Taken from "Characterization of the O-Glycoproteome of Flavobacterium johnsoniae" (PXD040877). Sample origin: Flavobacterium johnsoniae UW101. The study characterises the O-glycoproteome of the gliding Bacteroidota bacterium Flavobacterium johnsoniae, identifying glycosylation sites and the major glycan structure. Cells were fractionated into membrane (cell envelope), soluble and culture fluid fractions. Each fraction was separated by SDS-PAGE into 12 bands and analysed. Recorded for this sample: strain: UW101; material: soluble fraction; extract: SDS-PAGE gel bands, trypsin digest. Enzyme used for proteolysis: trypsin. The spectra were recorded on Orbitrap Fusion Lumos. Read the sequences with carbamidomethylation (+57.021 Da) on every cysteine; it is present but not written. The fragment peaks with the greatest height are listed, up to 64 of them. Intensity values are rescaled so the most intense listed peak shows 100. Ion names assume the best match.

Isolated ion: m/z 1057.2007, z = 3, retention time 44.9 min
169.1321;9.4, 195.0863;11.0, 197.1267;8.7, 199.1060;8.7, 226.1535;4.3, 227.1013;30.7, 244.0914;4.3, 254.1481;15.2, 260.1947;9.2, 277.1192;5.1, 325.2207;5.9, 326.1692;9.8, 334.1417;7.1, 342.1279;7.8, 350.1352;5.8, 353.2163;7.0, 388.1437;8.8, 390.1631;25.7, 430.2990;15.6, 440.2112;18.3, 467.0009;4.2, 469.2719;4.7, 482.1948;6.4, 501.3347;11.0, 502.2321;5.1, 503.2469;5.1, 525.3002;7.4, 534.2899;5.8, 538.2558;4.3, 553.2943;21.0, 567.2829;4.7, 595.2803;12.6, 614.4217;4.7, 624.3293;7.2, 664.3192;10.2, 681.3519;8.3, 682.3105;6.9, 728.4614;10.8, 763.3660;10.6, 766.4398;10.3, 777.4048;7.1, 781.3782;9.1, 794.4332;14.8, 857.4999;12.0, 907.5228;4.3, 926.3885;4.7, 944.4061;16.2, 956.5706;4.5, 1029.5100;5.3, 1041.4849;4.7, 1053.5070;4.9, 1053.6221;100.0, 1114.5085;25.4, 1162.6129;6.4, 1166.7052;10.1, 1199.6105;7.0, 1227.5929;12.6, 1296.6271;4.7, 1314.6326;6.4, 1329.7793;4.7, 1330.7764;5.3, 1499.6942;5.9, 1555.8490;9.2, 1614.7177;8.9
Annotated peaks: 260.1947 is y2 +IK; 430.2990 is y4 +GI; 501.3347 is y5 +A; 614.4217 is y6 +I; 728.4614 is y7 +N; 857.4999 is y8 +E; 956.5706 is y9 +V; 1053.6221 is y10 +P; 1166.7052 is y11 +I; 1329.7793 is y12 +Y; 1555.8490 is y14 +PE; 195.0863 is b2 +GH; 482.1948 is b5 +ATD; 595.2803 is b6 +L; 682.3105 is b7 +S; 781.3782 is b8 +V; 944.4061 is b9 +M[Dioxidation]; 1114.5085 is b11 +LG; 1227.5929 is b12 +L; 1314.6326 is b13 +S; 1499.6942 is b15 +GQ; 1614.7177 is b16 +D; 763.3660 is b8-18; 926.3885 is b9-18; 1296.6271 is b13-18; 567.2829 is a6; 169.1321 is internal-PV-28; 197.1267 is internal-PV; 199.1060 is internal-PE-28; 227.1013 is internal-PE; 244.0914 is internal-QD; 277.1192 is internal-M[Dioxidation]L; 326.1692 is internal-PVE; 334.1417 is internal-M[Dioxidation]LG; 342.1279 is internal-DPE; 350.1352 is internal-SVM[Dioxidation]; 388.1437 is internal-SGQD; 390.1631 is internal-PEY; 440.2112 is internal-PVEN; 503.2469 is internal-PEYI; 553.2943 is internal-PVENI; 624.3293 is internal-PVENIA; 1330.7764 is y12 M+1
Best candidate: GHATDLSVM[Dioxidation]LGLSGQDPEYIPVENIAGIIK 0.90
Modifications: dioxidation on M9 | Mass error: -6.6 ppm | Explained intensity: 78% | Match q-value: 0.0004 | Protein: L-serine dehydratase (Fjoh_4709, A5FAQ3) | Taxon: Flavobacterium johnsoniae